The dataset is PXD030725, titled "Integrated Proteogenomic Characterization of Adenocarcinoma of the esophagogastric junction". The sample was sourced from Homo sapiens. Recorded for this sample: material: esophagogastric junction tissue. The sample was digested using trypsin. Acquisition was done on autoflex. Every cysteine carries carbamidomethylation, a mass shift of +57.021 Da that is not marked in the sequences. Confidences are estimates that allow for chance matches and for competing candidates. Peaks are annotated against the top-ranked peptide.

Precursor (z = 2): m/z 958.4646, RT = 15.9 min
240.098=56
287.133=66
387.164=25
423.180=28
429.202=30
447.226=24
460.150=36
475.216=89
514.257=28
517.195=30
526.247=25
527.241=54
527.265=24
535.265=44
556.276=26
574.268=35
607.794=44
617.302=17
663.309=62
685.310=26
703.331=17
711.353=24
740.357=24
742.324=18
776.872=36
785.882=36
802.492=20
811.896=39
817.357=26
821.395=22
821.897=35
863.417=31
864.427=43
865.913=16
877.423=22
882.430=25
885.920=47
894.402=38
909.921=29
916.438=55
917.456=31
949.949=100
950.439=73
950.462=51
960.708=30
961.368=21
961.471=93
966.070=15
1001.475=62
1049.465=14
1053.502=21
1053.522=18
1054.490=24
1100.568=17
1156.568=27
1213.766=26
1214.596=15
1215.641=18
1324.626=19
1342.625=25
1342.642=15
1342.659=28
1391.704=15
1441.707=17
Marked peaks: 949.95 = precursor-17^2 | 475.22 = b5 | 287.13 = int SAQ | 663.31 = y5 | 916.44 = b10 | 864.43 = y16^2 | 811.90 = b16-18^2 | 776.87 = y14-17^2 | 863.42 = y7 | 1156.57 = y10 | 685.31 = b7-18 | 556.28 = b6-18 | 817.36 = b9 | 526.25 = y4 | 1053.50 = b11 | 1324.63 = y12-18 | 742.32 = b8-18 | 703.33 = b7 | 1441.71 = y13 | 1342.64 = y12
Rank 1: TSSAQVEGGVHSLHSYEK
Probability correct: 99%
Calculated mass: 1914.9072 Da
Mass error: +3.9 ppm
Explained intensity: 35%
Backbone bonds with an ion: 10 of 17
From protein: Inosine-5'-monophosphate dehydrogenase 2 (IMPDH2, P12268)
Residues: 494-511
Taxon: Homo sapiens
Neutral mass: 1914.915 Da
Residues whose order the peaks leave open: T1-S2, S3-Q5, S12-L13, S15-K18